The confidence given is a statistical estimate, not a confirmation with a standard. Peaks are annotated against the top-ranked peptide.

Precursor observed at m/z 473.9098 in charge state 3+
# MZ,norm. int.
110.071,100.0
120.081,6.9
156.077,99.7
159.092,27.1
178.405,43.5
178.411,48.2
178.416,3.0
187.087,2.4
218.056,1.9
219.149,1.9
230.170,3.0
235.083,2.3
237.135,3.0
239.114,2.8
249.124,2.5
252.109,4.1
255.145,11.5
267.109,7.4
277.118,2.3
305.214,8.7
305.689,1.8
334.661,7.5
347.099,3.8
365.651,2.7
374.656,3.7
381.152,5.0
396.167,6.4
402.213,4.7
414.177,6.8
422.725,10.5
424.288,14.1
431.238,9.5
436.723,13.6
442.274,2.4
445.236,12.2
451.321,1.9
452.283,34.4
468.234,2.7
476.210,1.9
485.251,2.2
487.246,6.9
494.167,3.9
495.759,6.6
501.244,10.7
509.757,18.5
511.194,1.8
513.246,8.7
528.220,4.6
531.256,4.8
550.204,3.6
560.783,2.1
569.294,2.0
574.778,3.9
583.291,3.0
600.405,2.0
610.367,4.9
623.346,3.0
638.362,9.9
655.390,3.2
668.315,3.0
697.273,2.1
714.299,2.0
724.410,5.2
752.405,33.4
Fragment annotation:
Imm-H 110.071
y1 156.077
b1 452.283
b3 752.405
Imm-W 159.092
b5^2 509.757
a1 424.288
b4-NH3^2 436.723
b4^2 445.236
y2 255.145
b5-NH3^2 501.244
b2 638.362
tag ion 305.214
y4-H2O 513.246
y5^2 334.661
internal HE 267.109
Imm-F 120.081
internal HEF 414.177
internal HEF-H2O 396.167
a3 724.410
internal NHE 381.152
a2 610.367
y4 531.256
y3 402.213
internal NHEF 528.220
internal NH 252.109
b6-NH3^2 574.778
b6^2 583.291
y5 668.315
y2-H2O 237.135
internal HE-CO 239.114
p-NH3^3 468.234
internal EF-CO 249.124
internal EF 277.118
y7-NH3^2 476.210
Putative peptide: (tmtpro)-FWNHEFVH
Match probability: 99%
Mods: a TMTpro tag on the N-terminus; Chemical formula: C63[13C]7H91N15[15N]2O15; Monoisotopic mass: 1418.7056 Da; Matched intensity: 73%; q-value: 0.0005; Taxon: Homo sapiens; Specificity: one end was not made by the enzyme; Order not shown by the fragments: none

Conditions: The analysed material came from Homo sapiens. The sample: strain: HCT116; material: cell lysate; extract: soluble fraction after 48-58 °C heat gradient; multiplexed treatments: water control, O-acetyl-ADP-ribose, ADP-ribose, nicotinamide, NAD, AMP (1 mM each). Proteolysis: trypsin. Peptides were fragmented with HCD and the spectra were recorded on Orbitrap Fusion Lumos.